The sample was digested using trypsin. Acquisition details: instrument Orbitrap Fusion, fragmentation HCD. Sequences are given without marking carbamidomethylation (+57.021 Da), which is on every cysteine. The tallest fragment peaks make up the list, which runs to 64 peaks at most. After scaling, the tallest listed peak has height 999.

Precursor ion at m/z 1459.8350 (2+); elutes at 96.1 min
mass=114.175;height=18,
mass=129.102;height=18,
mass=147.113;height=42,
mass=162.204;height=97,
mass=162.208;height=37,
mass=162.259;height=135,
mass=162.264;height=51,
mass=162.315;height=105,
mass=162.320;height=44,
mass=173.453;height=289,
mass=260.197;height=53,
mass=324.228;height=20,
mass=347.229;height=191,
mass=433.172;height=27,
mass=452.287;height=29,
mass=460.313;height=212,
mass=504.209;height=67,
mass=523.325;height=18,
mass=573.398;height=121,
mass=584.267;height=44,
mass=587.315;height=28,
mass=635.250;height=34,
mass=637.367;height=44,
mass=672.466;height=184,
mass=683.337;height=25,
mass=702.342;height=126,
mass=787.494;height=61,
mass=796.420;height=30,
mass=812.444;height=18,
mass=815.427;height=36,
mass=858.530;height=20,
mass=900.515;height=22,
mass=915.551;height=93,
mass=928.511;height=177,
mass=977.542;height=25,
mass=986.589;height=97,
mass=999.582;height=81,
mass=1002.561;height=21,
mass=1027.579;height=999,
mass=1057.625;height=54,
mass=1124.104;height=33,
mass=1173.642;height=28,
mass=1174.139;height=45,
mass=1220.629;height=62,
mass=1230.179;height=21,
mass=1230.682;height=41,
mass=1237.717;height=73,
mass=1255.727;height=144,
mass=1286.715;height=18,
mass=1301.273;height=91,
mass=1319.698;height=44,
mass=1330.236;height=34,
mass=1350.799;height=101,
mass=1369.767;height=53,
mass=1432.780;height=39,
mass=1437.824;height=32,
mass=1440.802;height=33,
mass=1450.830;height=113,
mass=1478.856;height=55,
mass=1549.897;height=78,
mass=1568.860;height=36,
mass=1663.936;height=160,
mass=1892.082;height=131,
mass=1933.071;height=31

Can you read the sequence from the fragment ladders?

Precursor m/z = 1459.8350, charge = 2+, neutral mass = 2917.655 Da.

Take water plus a proton (19.018) as the start and read the y series from the C-terminus:
y1 147.113: +128.095 = K
y2 260.197: +113.084 = L/I
y3 347.229: +87.032 = S
y4 460.313: +113.084 = L/I
y5 573.398: +113.085 = L/I
y6 672.466: +99.068 = V
y7 787.494: +115.028 = D
y8 858.530: +71.036 = A
y9 915.551: +57.021 = G
y10 986.589: +71.038 = A
y11 1057.625: +71.036 = A
y13 1255.727: +198.102 = a gap that fits P + T (order open)
y14 1369.767: +114.040 = N
y15 1440.802: +71.035 = A
y16 1568.860: +128.058 = Q
y? 1892.082: +323.222 = a gap that this step does not resolve
Step from the final y ion to the whole peptide (MH+): 1026.58 = a gap that this step does not resolve

b series, read from the N-terminus, starting from a proton (1.007):
b? 587.315: +586.308 = a gap that this step does not resolve
b? 702.342: +115.027 = D
b? 815.427: +113.085 = L/I
b? 928.511: +113.084 = L/I
b? 1027.579: +99.068 = V
b? 1237.717: +210.138 = a gap that fits L/I + P (order open)
b? 1350.799: +113.082 = L/I
b? 1478.856: +128.057 = Q
b? 1549.897: +71.041 = A
b? 1663.936: +114.039 = N
b? 1933.071: +269.135 = a gap that this step does not resolve

Sequence with mass gaps: (586.308 Da)DLLV(210.138 Da)LQAN(198.102 Da)AAGADVLLSLK. Leu and Ile weigh the same, so both are written L.

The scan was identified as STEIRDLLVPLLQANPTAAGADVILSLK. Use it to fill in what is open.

STEIR accounts for the 586.308 gap (calc. 586.307).
PL accounts for the 210.138 gap (calc. 210.137).
PT accounts for the 198.102 gap (calc. 198.100).
Whole peptide: calculated 2917.649 Da, measured 2917.655.

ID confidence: 99%
Fragment matches:
147.113  y1
260.197  y2
347.229  y3
460.313  y4
573.398  y5
672.466  y6
787.494  y7
858.530  y8
915.551  y9
986.589  y10
1057.625  y11
1255.727  y13
1369.767  y14
1440.802  y15
1568.860  y16
1892.082  y19
1301.273  y25++
587.315  b5
702.342  b6
815.427  b7
928.511  b8
1027.579  b9
1237.717  b11
1350.799  b12
1478.856  b13
1549.897  b14
1663.936  b15
1933.071  b18
1002.561  b19++
1124.104  b22++
1173.642  b23++
1230.179  b24++
1286.715  b25++
1330.236  b26++
129.102  y1-H2O
900.515  a8
999.582  a9
1450.830  p-H2O++
324.228  internal-PLL
452.287  internal-PLLQ
523.325  internal-PLLQA
637.367  internal-PLLQAN
1174.139  b23++ iso1
1230.682  b24++ iso1